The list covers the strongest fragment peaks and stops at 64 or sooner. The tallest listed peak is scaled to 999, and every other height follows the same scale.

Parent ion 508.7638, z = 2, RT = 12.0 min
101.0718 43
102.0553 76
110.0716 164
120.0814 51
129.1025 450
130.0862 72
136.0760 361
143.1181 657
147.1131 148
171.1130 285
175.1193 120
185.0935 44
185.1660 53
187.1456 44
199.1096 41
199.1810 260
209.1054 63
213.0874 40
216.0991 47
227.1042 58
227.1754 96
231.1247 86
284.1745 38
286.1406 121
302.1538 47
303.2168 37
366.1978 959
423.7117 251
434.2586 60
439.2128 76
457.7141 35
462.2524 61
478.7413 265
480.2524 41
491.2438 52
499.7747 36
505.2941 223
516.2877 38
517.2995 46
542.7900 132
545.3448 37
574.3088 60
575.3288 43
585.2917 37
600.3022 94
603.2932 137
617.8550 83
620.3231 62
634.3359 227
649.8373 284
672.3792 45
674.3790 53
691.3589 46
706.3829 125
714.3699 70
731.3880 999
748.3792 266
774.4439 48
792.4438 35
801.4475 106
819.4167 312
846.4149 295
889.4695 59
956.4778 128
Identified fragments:
y1 +K	147.1131
y2 +R	303.2168
y3 +M	434.2586
y4 +A	505.2941
y5 +E	634.3359
y6 +P	731.3880
y6++	366.1978
y7 +D	846.4149
y7++	423.7117
y8++ +I	480.2524
b2 +GI	171.1130
b3 +D	286.1406
y1-H2O	129.1025
y1-NH3	130.0862
a2	143.1181
internal DP-CO	185.0935
internal PE-CO	199.1096
internal DP	213.0874
internal PE	227.1042
imm. E	102.0553
Top candidate: GIDPEAMRK
Confidence: 0.99
Lower-ranked matches: none
Chemical formula: C42H73N13O14S
Theoretical neutral mass: 1015.5121 Da
Matched intensity: 54%
Bonds covered: 8 of 8
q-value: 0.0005
Protein match: Chemotaxis protein CheA (cheA, Q6LYR1)
Protein positions: 703-711

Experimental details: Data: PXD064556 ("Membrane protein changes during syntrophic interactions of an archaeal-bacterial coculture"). The study covers Nitratidesulfovibrio vulgaris str. Hildenborough and Methanococcus maripaludis S2. Sample conditions: treatment: monoculture; material: whole cells; medium: CCMA medium, anaerobic, 37 °C; time: stationary phase. For digestion, trypsin was used. Instrument: Orbitrap Exploris 480; fragmentation: HCD.